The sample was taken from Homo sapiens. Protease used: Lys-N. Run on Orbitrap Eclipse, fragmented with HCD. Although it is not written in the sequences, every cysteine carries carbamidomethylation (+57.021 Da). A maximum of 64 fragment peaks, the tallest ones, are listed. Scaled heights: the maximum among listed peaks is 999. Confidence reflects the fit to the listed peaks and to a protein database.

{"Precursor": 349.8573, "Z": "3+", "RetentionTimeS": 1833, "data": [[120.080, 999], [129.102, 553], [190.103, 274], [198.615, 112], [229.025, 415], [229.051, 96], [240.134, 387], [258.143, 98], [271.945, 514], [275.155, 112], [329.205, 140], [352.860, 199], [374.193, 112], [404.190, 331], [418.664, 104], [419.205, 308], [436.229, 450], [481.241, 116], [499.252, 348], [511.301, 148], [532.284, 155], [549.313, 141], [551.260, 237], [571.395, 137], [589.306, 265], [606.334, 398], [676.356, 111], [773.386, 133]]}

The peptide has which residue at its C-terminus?
Asparagine, symbol N.

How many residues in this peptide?
Length: 9 residues.

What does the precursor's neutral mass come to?
1046.550 Da, which is the difference m/z − 1.00728 multiplied by 3.

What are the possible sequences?
KEPSGLRFN
Chance of being right: 99%
Other possibilities: none in contention

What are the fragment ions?
120.080 immonium F, 436.229 y3, 606.334 y5, 240.134 b2-H2O, 499.252 b5, 419.205 y3-NH3, 589.306 y5-NH3, 532.284 y4-NH3, 511.301 int. PSGLR, 549.313 y4, 773.386 y7-NH3, 481.241 b5-H2O, 258.143 b2

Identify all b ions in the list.
b2 and b5.

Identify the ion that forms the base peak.
The signal at m/z 120.080 is annotated immonium F: the immonium ion of phenylalanine.